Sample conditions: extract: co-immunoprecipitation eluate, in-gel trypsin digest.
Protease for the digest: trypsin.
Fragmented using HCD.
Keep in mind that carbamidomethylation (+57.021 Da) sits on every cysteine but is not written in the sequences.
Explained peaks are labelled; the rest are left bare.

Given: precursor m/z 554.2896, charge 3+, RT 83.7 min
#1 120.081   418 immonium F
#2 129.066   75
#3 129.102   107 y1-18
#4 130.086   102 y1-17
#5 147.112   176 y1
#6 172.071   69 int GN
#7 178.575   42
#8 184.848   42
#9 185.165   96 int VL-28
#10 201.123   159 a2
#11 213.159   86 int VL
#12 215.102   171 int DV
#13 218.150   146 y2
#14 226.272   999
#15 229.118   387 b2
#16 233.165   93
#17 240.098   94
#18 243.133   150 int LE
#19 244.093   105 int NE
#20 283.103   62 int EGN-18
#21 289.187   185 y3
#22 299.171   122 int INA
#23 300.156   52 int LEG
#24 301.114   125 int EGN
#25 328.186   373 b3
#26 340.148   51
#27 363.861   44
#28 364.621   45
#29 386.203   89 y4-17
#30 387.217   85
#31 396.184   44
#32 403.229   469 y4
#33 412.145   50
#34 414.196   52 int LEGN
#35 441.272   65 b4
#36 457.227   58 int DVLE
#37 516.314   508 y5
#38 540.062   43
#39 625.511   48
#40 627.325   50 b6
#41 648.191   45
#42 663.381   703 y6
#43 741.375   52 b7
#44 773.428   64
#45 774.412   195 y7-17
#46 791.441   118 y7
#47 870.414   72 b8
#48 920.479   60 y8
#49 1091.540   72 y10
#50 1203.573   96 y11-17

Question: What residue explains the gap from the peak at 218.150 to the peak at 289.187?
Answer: The two peaks differ by 71.037; this matches alanine (A), residue mass 71.037.

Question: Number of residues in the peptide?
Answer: The peptide is 15 residues long.

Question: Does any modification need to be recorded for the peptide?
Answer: Modifications to report: none.

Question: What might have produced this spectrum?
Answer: IDVLEGNEQFINAAK (high)

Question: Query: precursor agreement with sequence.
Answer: The m/z should be 554.2895 in theory, so the error is +0.1 ppm.

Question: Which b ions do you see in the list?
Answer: b2, b3, b4, b6, b7 and b8.

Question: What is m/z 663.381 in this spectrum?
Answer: The ion observed at m/z 663.381 is y6. It represents the last 6 residues (FINAAK), charge 1+.